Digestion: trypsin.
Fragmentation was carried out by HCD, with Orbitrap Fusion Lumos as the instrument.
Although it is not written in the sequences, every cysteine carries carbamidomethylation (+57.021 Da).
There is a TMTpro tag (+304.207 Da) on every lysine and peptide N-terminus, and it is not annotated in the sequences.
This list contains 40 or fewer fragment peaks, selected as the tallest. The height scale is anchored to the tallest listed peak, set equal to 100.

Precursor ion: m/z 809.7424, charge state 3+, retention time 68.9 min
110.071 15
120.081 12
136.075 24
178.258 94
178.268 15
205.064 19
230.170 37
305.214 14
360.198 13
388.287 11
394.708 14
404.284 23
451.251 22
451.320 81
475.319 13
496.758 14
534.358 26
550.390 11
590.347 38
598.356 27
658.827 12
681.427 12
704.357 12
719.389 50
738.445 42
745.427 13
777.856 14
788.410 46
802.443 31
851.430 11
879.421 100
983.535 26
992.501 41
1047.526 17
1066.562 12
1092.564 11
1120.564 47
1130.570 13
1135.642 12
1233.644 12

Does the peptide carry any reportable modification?
Yes. Modification(s): oxidation on M9 and oxidation on M15.

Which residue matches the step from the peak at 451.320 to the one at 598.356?
The residue matching the gap of 147.036 is methionine (M) with oxidation, residue mass 147.035.

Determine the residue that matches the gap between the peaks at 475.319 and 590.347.
Spacing 115.028 -> aspartate (D), residue mass 115.027.

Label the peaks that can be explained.
120.081 immonium F; 205.064 int M[Oxidation]G; 305.214 tag ion; 404.284 b1; 451.320 y1; 475.319 b2; 534.358 y2-CH4SO; 590.347 b3; 598.356 y2; 681.427 y3-CH4SO; 719.389 b4; 738.445 y4-CH4SO; 745.427 y3; 788.410 prec-CH4SO^3; 802.443 y4; 851.430 a5; 879.421 b5; 983.535 y7-CH4SO; 992.501 b6; 1047.526 y7; 1092.564 a7; 1120.564 b7; 1130.570 y8-CH4SO; 1233.644 b8

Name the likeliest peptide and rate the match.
{"VADECIQIM[Oxidation]GGMGFM[Oxidation]K": "98%"}

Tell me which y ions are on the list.
y1, y2, y3, y4 and y7.